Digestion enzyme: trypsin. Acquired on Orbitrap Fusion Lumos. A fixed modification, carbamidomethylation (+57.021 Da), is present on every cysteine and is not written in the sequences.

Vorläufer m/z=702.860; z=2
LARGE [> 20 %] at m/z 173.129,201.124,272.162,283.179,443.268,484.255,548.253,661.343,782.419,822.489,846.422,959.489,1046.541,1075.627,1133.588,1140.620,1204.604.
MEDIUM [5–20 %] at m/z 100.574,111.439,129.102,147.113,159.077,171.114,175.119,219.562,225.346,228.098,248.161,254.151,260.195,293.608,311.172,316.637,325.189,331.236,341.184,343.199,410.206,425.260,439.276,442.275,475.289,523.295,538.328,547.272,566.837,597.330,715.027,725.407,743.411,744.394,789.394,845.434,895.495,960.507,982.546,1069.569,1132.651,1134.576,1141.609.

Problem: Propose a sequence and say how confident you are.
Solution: TVASSLGQIPM[+15.9949]Q[+0.9840]R
Estimated confidence: 95%

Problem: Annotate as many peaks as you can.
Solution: y1 175.119; y4 548.253; y5 661.343; y6 789.394; y7 846.422; y8 959.489; y9 1046.541; y11 1204.604; b2 201.124; b3 272.162; b8 744.394; y4-CH4SO 484.255; y7-CH4SO 782.419; y10-CH4SO 1069.569; b3-H2O 254.151; b4-H2O 341.184; a2 173.129; internal-AS 159.077; internal-VA 171.114